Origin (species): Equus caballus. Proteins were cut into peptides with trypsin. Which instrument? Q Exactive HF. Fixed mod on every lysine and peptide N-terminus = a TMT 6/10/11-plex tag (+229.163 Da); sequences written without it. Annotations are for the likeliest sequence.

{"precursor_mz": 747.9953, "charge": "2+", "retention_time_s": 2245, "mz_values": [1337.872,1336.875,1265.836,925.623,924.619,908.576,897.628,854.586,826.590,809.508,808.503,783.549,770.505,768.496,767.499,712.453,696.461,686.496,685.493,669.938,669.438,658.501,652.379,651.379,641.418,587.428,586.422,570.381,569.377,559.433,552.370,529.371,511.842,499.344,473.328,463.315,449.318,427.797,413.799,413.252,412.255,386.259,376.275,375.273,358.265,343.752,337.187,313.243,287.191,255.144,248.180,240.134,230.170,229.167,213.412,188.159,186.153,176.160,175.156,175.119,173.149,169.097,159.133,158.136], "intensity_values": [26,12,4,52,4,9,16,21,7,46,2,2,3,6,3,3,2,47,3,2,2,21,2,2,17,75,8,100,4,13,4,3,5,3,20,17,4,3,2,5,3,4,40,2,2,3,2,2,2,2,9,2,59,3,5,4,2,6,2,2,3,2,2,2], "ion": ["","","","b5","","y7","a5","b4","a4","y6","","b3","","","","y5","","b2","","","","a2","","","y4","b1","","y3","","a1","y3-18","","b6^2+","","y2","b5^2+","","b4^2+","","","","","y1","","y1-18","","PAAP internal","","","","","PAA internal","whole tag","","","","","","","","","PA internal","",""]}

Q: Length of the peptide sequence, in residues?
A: 8 amino acid residues.

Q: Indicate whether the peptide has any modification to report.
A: No modifications to list.

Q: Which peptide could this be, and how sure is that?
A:
  KVPAAPPK (prob. 0.99)

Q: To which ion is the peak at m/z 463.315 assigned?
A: Peak m/z 463.315 -> b5^2+: the first 5 residues (KVPAA), charge 2+.